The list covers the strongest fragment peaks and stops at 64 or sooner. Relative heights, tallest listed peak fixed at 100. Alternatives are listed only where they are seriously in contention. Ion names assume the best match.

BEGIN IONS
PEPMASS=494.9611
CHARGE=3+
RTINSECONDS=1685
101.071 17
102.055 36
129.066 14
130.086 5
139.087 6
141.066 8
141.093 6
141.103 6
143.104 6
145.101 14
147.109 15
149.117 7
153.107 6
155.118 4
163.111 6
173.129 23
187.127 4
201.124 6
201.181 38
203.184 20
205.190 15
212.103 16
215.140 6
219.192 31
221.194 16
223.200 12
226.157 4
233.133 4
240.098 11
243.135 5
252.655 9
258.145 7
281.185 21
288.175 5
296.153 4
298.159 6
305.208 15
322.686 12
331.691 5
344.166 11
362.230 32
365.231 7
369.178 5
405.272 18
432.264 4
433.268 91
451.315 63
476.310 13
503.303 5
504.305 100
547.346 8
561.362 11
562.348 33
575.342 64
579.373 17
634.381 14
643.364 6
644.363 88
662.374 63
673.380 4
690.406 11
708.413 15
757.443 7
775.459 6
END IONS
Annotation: 101.071 is Imm-Q | 102.055 is Imm-E | 305.208 is tag ion | 362.230 is b(1) | 405.272 is a(2) | 433.268 is b(2) | 451.315 is y(1) | 476.310 is a(3) | 504.305 is b(3) | 547.346 is a(4) | 561.362 is y(2)-H2O | 562.348 is y(2)-NH3 | 575.342 is b(4) | 579.373 is y(2) | 634.381 is a(5) | 644.363 is b(5)-H2O | 662.374 is b(5) | 690.406 is y(3)-H2O | 708.413 is y(3) | 757.443 is b(6)-H2O | 775.459 is b(6)
Suggested sequence: (+304.21)-GAAASLEQK(+304.21) (99%)
Calculated mass: 1481.8663 Da | Intensity explained: 63% | Backbone bonds with an ion: 8 of 8 | Precursor neutral mass: 1481.861 Da | Order taken from the database: none

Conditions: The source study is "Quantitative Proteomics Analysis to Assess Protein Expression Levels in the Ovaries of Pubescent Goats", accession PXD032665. The biological material was derived from Capra hircus. Recorded for this sample: strain: Anhui white goat; material: ovary; itraq mix: prepubertal and pubertal ovaries. Proteolysis was carried out with trypsin. The instrument was Q Exactive HF.